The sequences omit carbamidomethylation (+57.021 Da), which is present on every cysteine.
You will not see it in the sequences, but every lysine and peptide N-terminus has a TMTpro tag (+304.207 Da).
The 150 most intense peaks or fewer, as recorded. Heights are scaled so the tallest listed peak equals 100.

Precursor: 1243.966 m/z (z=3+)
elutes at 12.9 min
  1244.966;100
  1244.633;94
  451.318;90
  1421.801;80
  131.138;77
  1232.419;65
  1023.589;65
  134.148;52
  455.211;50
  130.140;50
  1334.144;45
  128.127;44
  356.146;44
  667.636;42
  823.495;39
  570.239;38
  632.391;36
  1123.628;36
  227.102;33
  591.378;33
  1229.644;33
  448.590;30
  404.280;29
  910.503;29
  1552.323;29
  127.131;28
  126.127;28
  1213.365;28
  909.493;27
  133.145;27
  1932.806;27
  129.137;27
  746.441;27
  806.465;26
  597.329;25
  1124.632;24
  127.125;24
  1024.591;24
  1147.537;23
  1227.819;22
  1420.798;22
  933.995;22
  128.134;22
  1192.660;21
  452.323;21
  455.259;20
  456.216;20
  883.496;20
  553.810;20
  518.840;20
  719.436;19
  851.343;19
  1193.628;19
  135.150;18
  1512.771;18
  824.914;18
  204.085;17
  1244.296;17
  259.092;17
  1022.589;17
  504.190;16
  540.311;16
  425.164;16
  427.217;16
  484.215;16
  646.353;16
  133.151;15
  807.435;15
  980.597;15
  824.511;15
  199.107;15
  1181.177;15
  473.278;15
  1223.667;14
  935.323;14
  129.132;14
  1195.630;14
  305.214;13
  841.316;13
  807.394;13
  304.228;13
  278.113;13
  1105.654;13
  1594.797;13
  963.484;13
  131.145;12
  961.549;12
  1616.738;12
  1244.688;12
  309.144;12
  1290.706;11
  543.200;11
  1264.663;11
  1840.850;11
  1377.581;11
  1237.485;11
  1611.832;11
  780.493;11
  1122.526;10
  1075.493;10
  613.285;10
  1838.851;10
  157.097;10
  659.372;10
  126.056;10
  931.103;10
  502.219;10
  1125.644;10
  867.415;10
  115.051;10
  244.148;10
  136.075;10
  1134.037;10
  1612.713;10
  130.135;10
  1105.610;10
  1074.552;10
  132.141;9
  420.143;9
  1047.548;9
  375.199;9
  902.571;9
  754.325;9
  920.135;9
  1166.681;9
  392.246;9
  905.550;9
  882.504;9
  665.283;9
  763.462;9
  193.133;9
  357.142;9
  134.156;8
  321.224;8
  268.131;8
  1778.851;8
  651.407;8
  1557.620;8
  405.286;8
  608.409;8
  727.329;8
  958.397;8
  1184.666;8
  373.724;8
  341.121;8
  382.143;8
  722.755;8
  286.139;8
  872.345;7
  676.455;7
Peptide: VLDNYLTSPLPEEVDETSAEDEGVSQR[+0.9840]K, toss-up
Observed mass: 3728.876 Da
Annotation: tag reporter (126.127), tag reporter (127.125), tag reporter (127.131), tag reporter (128.127), tag reporter (128.134), tag reporter (129.132), tag reporter (129.137), tag reporter (130.135), tag reporter (130.140), tag reporter (131.138), tag reporter (131.145), tag reporter (132.141), tag reporter (133.145), tag reporter (133.151), tag reporter (134.148), tag reporter (134.156), tag reporter (135.150), imm. Y (136.075), TSP-H2O internal (268.131), TSP internal (286.139), cleaved tag (305.214), PEE internal (356.146), b1 (404.280), b1 iso1 (405.286), y1 (451.318), y1 iso1 (452.323), PEEV internal (455.211), PEEV internal iso1 (456.216), PEEVD internal (570.239), y2-NH3 (591.378), y2 (608.409), b3 (632.391), y3-NH3 (719.436), b4 (746.441), y4-NH3 (806.465), y4 (823.495), y5-NH3 (905.550), b5 (909.493), b5 iso1 (910.503), b6 (1022.589), b7-H2O (1105.610), b7 (1123.628), b7 iso1 (1124.632), b7 iso2 (1125.644), b8-H2O (1192.660), b8-NH3 (1193.628), y8 (1223.667), b9-NH3 (1290.706), b10 (1420.798), y12-NH3 (1594.797), y12 (1611.832), y14-NH3 (1838.851)

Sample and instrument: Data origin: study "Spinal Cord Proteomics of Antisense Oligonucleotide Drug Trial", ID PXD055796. Sample from Homo sapiens. Experimental condition: run type: fraction series; material: spinal cord tissue; extract: high-pH reversed-phase peptide fraction; fraction: 55. The peptides result from digestion with trypsin. Measured on Orbitrap Astral (HCD).